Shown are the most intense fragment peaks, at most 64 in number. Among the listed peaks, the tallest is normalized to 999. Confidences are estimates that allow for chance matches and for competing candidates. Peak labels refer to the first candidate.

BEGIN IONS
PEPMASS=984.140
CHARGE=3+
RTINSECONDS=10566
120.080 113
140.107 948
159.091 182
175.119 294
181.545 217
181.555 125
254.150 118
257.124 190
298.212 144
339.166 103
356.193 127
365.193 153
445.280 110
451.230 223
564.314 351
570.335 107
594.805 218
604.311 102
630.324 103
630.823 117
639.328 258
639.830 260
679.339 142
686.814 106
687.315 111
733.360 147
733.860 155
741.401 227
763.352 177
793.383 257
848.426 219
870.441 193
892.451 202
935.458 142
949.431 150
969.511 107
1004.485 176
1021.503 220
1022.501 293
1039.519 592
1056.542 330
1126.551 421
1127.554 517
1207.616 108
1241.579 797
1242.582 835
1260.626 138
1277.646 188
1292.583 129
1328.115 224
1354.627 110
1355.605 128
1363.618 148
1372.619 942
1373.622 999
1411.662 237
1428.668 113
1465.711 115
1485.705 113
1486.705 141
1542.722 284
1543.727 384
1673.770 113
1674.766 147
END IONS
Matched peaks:
mz,ion
175.119,y1 +R
451.230,y3 +FE
564.314,y4 +I
679.339,y5 +D
793.383,y6 +N
892.451,y7 +V
1039.519,y8 +F
1126.551,y9 +S
365.193,b3 +QVH
848.426,b8
935.458,b9 +S
1207.616,b11 +SK(+57.02)
604.311,b11++
639.830,b12++ +A
733.860,b14++ +MG
1021.503,y8-H2O
1004.485,b10-H2O
1260.626,b12-H2O
630.823,b12-H2O++
120.080,imm F
1127.554,y9 13C
Proposed peptides:
#1 QVHPDTGISSK(+57.02)AMGIMNSFVNDIFER | 0.75
#2 something unlisted | 0.25
Observed mass: 2949.398 Da

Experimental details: Organisms in this study: Escherichia coli and Homo sapiens. Sample details: strain: A549; material: cells; treatment: 4% formaldehyde fixation; dose: 1 mM labeling reagent; time: 30 min labeling; medium: Ham's F-12K with 10% FBS. enzyme=trypsin. Instrument used: Orbitrap Eclipse. Fragmentation used: HCD.